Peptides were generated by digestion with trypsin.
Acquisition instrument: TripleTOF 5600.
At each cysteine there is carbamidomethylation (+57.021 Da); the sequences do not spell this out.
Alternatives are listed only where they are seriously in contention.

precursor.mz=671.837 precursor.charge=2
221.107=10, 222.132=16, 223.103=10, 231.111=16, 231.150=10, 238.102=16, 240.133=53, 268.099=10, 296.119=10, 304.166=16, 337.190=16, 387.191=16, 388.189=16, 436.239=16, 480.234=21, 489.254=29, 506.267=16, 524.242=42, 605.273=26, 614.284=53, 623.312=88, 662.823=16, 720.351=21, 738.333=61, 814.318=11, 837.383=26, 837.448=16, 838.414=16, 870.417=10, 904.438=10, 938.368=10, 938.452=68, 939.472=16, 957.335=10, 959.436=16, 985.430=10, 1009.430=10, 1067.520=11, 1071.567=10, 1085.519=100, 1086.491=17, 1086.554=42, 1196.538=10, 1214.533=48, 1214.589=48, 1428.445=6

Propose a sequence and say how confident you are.
1) KEFTVDVGYER, 99%

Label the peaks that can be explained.
240.133 → b2-H2O
388.189 → b3-NH3
524.242 → y4
623.312 → y5
662.823 → precursor-H2O++
720.351 → b6
738.333 → y6
938.452 → y8
1067.520 → y9-H2O
1085.519 → y9
1196.538 → y10-H2O

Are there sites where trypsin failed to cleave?
The chain stayed uncut after K1, which makes 1.

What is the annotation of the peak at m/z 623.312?
m/z: 623.312 | Ion: y5 | Description: the last 5 residues (VGYER), charge 1+

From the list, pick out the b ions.
b6.